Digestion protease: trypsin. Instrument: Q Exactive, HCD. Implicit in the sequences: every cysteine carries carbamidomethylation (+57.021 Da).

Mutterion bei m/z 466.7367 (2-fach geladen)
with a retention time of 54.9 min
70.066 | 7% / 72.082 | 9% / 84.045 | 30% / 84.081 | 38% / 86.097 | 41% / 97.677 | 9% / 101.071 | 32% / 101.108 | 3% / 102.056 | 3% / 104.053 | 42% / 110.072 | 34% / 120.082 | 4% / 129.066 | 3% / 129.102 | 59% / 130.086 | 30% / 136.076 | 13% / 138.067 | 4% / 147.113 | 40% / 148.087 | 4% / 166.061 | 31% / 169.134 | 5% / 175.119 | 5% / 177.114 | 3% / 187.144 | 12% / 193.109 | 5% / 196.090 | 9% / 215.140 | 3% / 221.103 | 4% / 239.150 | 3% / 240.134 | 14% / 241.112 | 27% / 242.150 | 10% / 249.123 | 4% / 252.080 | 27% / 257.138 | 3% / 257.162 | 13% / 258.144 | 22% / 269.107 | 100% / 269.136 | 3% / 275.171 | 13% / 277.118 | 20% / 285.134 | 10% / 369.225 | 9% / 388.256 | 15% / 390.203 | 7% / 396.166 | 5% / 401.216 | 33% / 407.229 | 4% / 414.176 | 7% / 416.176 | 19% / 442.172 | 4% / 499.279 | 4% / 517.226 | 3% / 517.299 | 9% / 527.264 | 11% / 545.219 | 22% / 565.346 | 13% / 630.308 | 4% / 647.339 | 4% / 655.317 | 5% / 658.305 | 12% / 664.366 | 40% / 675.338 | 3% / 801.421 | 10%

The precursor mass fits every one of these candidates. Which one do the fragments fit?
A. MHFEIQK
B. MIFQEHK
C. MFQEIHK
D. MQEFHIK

Candidate A. Matched b and y ions stand at 11 for A, 3 for B, 3 for C and 3 for D.

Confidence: 0.99
Peak annotations: 84.045 = imm(E-H2O); 84.081 = imm(K-NH3); 86.097 = imm(L/I); 101.071 = imm(Q); 101.108 = imm(K); 102.056 = imm(E); 104.053 = imm(M); 110.072 = imm(H); 120.082 = imm(F); 129.102 = y1-H2O+; 130.086 = y1-NH3+; 147.113 = y1+; 241.112 = a2+; 242.150 = IQ internal; 249.123 = FE-CO internal; 257.138 = HF-CO internal; 257.162 = y2-H2O+; 258.144 = y2-NH3+; 269.107 = b2+; 275.171 = y2+; 277.118 = FE internal; 285.134 = HF internal; 388.256 = y3+; 390.203 = FEI internal; 396.166 = HFE-H2O internal; 401.216 = y6++; 414.176 = HFE internal; 416.176 = b3+; 517.226 = a4+; 517.299 = y4+; 527.264 = HFEI internal; 545.219 = b4+; 630.308 = a5+; 647.339 = y5-NH3+; 658.305 = b5+; 664.366 = y5+; 801.421 = y6+